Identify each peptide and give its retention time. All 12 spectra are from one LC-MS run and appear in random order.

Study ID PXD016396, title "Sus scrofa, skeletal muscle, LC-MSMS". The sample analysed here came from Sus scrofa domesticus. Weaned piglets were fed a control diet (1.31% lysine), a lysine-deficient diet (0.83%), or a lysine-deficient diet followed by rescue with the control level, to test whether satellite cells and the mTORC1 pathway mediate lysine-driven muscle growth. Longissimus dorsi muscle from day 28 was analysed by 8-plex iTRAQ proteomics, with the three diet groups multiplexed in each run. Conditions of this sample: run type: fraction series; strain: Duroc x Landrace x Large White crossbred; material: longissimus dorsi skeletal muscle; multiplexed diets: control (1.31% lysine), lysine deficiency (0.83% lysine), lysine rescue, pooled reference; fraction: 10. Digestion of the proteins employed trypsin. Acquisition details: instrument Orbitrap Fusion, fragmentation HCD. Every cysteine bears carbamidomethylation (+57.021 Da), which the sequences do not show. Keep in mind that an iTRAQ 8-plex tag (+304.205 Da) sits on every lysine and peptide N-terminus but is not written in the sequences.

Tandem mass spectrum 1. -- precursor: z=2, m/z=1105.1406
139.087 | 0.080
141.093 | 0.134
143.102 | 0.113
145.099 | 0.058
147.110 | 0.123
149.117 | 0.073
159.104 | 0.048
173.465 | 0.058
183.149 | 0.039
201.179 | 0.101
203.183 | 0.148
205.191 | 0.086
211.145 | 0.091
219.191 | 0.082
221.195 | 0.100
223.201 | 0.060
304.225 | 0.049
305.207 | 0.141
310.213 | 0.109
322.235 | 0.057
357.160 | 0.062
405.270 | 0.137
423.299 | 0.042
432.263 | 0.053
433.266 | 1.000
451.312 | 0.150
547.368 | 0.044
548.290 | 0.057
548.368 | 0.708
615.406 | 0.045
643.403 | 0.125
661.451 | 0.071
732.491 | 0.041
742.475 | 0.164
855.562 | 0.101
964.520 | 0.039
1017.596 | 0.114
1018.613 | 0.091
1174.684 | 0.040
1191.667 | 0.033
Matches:
  QPLVIYSSPGMALPK (prob. 99%)
Labelled peaks:
183.15,PL-CO internal
211.15,PL internal
310.21,PLV internal
357.16,PGMA internal
405.27,a1
433.27,b1
451.31,y1
548.37,y2
615.41,a3
643.40,b3
661.45,y3
732.49,y4
742.48,b4
855.56,b5
1017.60,y7
1018.61,b6
1174.68,b8-H2O
1191.67,y9
tR = 58.0 min

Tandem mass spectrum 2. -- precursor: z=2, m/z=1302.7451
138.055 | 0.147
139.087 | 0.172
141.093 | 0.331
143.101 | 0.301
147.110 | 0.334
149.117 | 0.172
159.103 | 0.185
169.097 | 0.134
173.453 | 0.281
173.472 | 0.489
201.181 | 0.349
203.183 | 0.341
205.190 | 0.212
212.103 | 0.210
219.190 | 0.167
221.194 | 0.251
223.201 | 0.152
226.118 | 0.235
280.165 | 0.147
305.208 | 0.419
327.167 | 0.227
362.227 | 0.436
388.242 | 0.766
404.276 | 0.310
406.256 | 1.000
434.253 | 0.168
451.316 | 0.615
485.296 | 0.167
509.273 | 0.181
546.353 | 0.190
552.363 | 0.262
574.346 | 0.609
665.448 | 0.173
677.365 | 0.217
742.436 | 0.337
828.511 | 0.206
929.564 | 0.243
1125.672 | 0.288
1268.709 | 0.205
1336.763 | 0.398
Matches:
  TPAPAPQTSLPNPVTYLTK (prob. 99%)
Labelled peaks:
327.17,PQT internal
406.26,b1
451.32,y1
485.30,b2-H2O
509.27,PNPVT internal
546.35,a3
552.36,y2
574.35,b3
665.45,y3
742.44,b5
828.51,y4
929.56,y5
1125.67,y7
1268.71,b10
1336.76,y9
tR = 59.9 min

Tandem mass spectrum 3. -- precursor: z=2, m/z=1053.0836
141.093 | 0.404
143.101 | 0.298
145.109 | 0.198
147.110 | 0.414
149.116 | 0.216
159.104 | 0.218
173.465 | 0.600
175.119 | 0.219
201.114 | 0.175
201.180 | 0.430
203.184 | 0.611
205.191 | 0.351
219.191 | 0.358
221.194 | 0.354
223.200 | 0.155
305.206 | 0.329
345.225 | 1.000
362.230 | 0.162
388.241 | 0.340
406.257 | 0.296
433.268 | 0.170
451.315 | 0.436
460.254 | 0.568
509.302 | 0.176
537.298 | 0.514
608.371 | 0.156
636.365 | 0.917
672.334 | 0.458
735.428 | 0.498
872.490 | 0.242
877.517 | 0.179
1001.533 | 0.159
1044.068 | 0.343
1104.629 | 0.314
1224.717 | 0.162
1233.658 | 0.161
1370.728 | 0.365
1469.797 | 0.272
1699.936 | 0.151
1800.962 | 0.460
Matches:
  TMVVHEKPDDLGR (prob. 99%)
Labelled peaks:
175.12,y1
345.23,y3
406.26,b1
460.25,y4
509.30,a2
537.30,b2
608.37,a3
636.37,b3
672.33,y6
735.43,b4
872.49,b5
1001.53,b6
1044.07,precursor-H2O^2+
1104.63,y7
1233.66,y8
1370.73,y9
1469.80,y10
1699.94,y12
tR = 31.0 min

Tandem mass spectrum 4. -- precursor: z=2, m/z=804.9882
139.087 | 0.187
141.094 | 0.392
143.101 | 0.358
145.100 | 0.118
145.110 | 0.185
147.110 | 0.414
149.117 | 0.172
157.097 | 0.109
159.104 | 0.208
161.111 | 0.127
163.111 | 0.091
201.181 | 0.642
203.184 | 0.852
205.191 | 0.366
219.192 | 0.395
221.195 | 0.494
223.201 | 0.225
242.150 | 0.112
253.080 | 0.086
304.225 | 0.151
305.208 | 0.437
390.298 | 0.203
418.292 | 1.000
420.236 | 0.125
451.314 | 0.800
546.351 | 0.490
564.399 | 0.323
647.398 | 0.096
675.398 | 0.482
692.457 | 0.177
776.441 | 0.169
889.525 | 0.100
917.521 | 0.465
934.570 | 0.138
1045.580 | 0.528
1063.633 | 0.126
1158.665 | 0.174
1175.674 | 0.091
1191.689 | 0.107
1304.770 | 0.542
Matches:
  LQEEIQLK (prob. 98%)
Labelled peaks:
242.15,IQ internal
390.30,a1
418.29,b1
451.31,y1
546.35,b2
564.40,y2
647.40,a3
675.40,b3
692.46,y3
889.53,a5
917.52,b5
934.57,y5
1045.58,b6
1063.63,y6
1158.67,b7
1191.69,y7
tR = 49.0 min

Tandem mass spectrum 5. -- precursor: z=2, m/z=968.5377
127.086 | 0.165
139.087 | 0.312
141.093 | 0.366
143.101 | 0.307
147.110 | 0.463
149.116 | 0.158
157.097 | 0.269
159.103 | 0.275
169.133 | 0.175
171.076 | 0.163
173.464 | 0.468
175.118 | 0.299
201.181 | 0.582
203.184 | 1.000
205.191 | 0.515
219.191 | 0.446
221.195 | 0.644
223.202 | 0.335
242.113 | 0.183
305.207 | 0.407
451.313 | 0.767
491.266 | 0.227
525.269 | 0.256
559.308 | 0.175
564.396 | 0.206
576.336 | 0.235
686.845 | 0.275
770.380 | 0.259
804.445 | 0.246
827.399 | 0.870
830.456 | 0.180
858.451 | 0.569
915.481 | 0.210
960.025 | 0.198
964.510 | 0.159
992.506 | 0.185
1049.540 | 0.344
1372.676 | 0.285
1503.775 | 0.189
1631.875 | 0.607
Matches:
  RDVEGMGPPEIK (prob. 99%)
Labelled peaks:
451.31,y1
525.27,b7^2+
559.31,b2-NH3
564.40,y2
576.34,b2
686.85,b10^2+
804.45,b4
960.03,precursor-NH3^2+
964.51,a6
992.51,b6
1049.54,b7
1372.68,b10
tR = 36.8 min

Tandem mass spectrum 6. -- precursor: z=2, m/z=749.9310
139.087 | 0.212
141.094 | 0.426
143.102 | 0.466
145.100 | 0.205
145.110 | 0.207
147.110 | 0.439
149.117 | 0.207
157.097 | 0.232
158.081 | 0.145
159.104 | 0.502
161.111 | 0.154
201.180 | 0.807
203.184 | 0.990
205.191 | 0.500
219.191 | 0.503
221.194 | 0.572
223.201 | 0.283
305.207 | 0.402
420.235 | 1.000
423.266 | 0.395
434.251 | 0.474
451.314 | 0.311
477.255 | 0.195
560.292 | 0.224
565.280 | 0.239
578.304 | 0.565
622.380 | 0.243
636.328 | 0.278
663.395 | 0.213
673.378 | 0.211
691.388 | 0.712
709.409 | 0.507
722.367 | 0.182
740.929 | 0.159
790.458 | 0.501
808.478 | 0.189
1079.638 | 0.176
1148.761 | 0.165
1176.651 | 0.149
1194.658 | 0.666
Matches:
  DGTLVSGGGK (prob. 99%)
Labelled peaks:
420.24,b1
451.31,y1
477.26,b2
560.29,b3-H2O
578.30,b3
622.38,y4
663.40,a4
673.38,b4-H2O
691.39,b4
709.41,y5
740.93,precursor-H2O^2+
790.46,b5
808.48,y6
1079.64,y9
tR = 27.5 min

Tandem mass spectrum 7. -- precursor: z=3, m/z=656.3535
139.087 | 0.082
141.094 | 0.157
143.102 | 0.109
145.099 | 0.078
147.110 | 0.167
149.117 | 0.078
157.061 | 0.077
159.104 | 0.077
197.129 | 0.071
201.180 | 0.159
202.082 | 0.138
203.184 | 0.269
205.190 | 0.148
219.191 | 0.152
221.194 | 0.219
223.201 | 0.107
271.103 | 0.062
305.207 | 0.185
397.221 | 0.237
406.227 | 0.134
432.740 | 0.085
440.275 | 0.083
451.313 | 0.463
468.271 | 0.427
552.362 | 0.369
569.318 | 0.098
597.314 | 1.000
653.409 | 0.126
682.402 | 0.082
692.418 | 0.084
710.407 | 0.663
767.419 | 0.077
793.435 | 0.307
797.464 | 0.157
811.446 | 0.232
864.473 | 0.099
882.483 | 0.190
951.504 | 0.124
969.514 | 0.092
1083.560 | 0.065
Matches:
  YEITASNSSGTTK (prob. 99%)
Labelled peaks:
202.08,SN internal
440.28,a1
451.31,y1
468.27,b1
552.36,y2
569.32,a2
597.31,b2
653.41,y3
682.40,a3
692.42,y4-H2O
710.41,b3
793.44,b4-H2O
797.46,y5
811.45,b4
864.47,b5-H2O
882.48,b5
951.50,b6-H2O
969.51,b6
1083.56,b7
tR = 32.6 min

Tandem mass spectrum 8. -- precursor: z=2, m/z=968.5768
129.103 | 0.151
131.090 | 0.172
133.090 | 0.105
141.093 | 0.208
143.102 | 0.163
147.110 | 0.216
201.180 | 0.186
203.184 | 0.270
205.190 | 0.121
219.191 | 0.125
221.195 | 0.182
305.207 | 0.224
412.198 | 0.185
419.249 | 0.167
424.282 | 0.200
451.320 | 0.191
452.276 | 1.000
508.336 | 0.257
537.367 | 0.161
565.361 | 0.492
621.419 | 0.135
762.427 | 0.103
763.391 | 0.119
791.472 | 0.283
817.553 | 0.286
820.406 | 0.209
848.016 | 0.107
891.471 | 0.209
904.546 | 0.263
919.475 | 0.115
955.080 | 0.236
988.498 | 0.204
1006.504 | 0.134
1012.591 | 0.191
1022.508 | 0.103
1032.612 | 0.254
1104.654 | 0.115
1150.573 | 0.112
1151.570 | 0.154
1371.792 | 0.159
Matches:
  FLPLEPWQIGK (prob. 99%)
Labelled peaks:
412.20,PWQ internal
424.28,a1
451.32,y1
452.28,b1
508.34,y2
537.37,a2
565.36,b2
621.42,y3
904.55,b5
1032.61,y6
1371.79,y9
tR = 65.2 min

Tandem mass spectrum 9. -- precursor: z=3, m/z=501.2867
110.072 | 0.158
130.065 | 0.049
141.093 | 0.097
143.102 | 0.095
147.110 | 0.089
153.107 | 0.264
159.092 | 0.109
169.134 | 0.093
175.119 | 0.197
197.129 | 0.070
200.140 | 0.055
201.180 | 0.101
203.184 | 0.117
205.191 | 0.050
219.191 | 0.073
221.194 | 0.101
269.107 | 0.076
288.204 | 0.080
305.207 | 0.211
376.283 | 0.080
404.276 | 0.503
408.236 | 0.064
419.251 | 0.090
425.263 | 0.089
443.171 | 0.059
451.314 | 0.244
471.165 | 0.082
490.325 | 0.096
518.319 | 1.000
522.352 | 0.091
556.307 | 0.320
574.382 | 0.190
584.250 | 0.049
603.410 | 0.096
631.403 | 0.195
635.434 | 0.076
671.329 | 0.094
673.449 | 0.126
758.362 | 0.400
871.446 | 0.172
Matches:
  VNILSDMHLR (prob. 99%)
Labelled peaks:
110.07,H immonium
175.12,y1
269.11,MH internal
288.20,y2
376.28,a1
404.28,b1
408.24,y3-NH3
425.26,y3
471.17,SDMH internal
490.33,a2
518.32,b2
556.31,y4
603.41,a3
631.40,b3
671.33,y5
758.36,y6
871.45,y7
tR = 55.2 min

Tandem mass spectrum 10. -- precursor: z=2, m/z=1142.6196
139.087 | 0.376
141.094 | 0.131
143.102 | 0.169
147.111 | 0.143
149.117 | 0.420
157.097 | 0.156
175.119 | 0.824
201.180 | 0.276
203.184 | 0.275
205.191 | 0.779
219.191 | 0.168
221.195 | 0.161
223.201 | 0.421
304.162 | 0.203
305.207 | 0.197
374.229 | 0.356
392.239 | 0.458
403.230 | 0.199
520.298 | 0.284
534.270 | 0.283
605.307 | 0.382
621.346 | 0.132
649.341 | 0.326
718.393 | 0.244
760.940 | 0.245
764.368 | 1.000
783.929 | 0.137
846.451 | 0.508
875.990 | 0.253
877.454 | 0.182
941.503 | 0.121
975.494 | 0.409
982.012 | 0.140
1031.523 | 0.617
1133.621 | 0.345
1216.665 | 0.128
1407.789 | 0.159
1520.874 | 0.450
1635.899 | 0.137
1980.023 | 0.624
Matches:
  SQEDLKEQLAMVER (prob. 99%)
Labelled peaks:
175.12,y1
304.16,y2
392.24,b1
403.23,y3
520.30,b2
534.27,y4
605.31,y5
621.35,a3
649.34,b3
718.39,y6
760.94,y10^2+
764.37,b4
783.93,b8^2+
846.45,y7
875.99,b10^2+
877.45,b5
941.50,b11^2+
975.49,y8
1133.62,precursor-H2O^2+
1407.79,y9
1520.87,y10
1635.90,y11
tR = 50.6 min

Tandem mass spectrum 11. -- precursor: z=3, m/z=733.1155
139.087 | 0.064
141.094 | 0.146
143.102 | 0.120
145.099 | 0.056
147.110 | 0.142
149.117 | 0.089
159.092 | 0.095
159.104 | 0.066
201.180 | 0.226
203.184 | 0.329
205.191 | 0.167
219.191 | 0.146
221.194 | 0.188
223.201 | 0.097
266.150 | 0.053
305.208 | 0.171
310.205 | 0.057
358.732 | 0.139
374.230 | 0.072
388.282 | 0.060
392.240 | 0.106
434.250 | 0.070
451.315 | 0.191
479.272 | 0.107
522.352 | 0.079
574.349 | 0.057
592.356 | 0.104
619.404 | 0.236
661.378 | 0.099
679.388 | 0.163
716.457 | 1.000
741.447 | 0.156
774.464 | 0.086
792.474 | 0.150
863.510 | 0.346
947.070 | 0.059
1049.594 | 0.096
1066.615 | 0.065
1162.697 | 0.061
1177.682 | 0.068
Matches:
  SSISLAWKPPAK (prob. 99%)
Labelled peaks:
159.09,W immonium
266.15,PPA internal
310.21,y3^2+
358.73,y4^2+
392.24,b1
451.32,y1
479.27,b2
522.35,y2
574.35,b3-H2O
592.36,b3
619.40,y3
661.38,b4-H2O
679.39,b4
716.46,y4
741.45,b8^2+
774.46,b5-H2O
792.47,b5
863.51,b6
1049.59,b7
tR = 45.8 min

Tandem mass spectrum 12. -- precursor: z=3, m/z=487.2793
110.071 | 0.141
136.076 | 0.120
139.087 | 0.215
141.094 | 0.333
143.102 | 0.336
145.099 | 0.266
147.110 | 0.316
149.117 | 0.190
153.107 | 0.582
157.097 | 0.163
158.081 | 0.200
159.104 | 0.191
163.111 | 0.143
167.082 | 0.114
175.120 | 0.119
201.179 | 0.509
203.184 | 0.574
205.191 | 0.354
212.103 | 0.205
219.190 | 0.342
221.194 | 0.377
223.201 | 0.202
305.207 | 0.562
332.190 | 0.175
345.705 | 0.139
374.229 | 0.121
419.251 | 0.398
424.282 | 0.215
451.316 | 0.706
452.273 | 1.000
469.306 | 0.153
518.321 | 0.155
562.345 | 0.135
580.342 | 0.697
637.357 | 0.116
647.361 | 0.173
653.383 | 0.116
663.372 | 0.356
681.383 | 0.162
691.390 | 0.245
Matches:
  FQTAQEK (prob. 95%)
Labelled peaks:
345.71,y3-H2O^2+
424.28,a1
451.32,y1
452.27,b1
562.35,y2-H2O
580.34,b2
653.38,a3
663.37,b3-H2O
681.38,b3
691.39,y3-NH3
tR = 27.5 min